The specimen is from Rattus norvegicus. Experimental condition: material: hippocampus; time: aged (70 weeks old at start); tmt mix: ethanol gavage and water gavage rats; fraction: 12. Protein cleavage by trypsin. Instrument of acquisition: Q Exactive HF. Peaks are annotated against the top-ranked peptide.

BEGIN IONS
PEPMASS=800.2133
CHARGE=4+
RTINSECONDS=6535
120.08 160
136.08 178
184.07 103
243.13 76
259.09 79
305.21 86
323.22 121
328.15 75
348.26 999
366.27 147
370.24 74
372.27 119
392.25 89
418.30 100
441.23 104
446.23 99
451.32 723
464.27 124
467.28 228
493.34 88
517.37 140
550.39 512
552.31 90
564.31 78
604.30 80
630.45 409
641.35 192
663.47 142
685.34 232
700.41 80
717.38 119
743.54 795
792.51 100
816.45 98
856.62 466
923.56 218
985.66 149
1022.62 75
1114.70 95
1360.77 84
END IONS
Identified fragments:
- 451.32: y1
- 550.39: y2
- 663.47: y3
- 792.51: y4
- 923.56: y5
- 1022.62: y6
- 418.30: b1
- 517.37: b2
- 630.45: b3
- 743.54: b4
- 856.62: b5
- 985.66: b6
- 1114.70: b7
- 1360.77: b9
- 243.13: int. IE
- 259.09: int. EE
- 328.15: int. PTE
- 441.23: int. PTEL
- 604.30: int. PTELY
- 717.38: int. PTELYL
- 136.08: immonium Y
- 305.21: cleaved tag
Leading candidate: [TMTpro]-IVLLIEEMDVPTELYLVMELVK[TMTpro]
Probability: 99%
Mods: a TMTpro tag on the N-terminus and a TMTpro tag on K22 | Error: +0.0 ppm | Cleavages seen: 14 of 21 | Stretches of unproven order: M8-D9, V10-L16